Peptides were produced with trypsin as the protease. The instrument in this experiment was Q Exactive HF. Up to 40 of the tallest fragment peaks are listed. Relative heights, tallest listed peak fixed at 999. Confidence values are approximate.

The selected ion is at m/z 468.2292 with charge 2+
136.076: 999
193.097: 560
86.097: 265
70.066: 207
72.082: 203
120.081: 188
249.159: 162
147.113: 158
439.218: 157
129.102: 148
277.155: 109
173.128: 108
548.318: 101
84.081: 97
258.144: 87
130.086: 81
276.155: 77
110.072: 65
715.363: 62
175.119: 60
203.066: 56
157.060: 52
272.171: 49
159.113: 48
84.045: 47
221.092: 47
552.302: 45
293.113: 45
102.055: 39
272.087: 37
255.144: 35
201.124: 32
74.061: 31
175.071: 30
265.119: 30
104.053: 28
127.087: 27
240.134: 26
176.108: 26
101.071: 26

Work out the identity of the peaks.
  147.113 y1
  276.155 y2
  439.218 y3
  552.302 y4
  715.363 y5
  221.092 b2
  129.102 y1-H2O
  130.086 y1-NH3
  258.144 y2-H2O
  193.097 a2
  249.159 int YI-CO
  265.119 int YE-CO
  277.155 int YI
  293.113 int YE
  84.045 imm. E-H2O
  84.081 imm. K-NH3
  86.097 imm. L/I
  102.055 imm. E
  136.076 imm. Y

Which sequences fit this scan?
#1 GYYIYEK	confident